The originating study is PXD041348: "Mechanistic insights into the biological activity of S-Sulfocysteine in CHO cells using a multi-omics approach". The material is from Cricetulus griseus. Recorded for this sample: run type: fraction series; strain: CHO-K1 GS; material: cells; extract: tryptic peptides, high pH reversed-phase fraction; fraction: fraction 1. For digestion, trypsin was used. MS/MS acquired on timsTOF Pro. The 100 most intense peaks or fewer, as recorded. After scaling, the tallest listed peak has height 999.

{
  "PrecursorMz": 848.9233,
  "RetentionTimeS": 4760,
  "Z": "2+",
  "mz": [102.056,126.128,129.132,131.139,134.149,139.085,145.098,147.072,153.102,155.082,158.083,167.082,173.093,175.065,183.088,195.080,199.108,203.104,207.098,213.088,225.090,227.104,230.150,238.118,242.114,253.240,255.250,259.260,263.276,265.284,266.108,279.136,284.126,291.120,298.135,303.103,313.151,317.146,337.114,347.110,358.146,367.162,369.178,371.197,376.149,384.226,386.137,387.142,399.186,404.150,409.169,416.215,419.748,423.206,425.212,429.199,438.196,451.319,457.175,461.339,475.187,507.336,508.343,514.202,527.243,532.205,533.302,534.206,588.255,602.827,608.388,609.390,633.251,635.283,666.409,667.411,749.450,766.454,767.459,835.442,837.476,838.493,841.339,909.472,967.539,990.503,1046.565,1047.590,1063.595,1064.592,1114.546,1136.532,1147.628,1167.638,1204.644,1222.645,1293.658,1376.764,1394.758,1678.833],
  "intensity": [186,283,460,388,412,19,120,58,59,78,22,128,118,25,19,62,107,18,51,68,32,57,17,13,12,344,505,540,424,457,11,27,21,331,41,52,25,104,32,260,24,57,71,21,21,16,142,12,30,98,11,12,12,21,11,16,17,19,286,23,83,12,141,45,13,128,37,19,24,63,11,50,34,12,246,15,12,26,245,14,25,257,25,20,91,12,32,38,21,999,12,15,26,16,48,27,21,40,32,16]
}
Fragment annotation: 451.319 = y1+ | 508.343 = y2+ | 609.390 = y3+ | 666.409 = y4+ | 767.459 = y5+ | 838.493 = y6+ | 967.539 = y7+ | 1064.592 = y8+ | 1222.645 = y10+ | 1394.758 = y12+ | 303.103 = b2+ | 404.150 = b3+ | 475.187 = b4+ | 532.205 = b5+ | 633.251 = b6+ | 749.450 = y5-H2O+ | 1046.565 = y8-H2O+ | 1147.628 = y9-H2O+ | 1204.644 = y10-H2O+ | 602.827 = y10-H2O++ | 386.137 = b3-H2O+ | 457.175 = b4-H2O+ | 514.202 = b5-H2O+ | 841.339 = b8-H2O+ | 376.149 = a3+ | 317.146 = int(TGTG) | 399.186 = int(TPEA) | 102.056 = E immonium | 126.128 = tag reporter | 129.132 = tag reporter | 131.139 = tag reporter | 134.149 = tag reporter | 387.142 = b3-H2O+ M+1 | 667.411 = y4+ M+1
Top hit: (+42.01)-METAGTPEATGTGK(+304.21) (almost certain, 99%)
Matched intensity: 51%
Cleavages seen: 12 of 13
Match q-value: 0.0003
Source protein: Partner of Y14 and mago isoform X7 (Pym1, A0A8C2MGV1)
Protein positions: 1-14
Order not fixed by the main ion series: M1-E2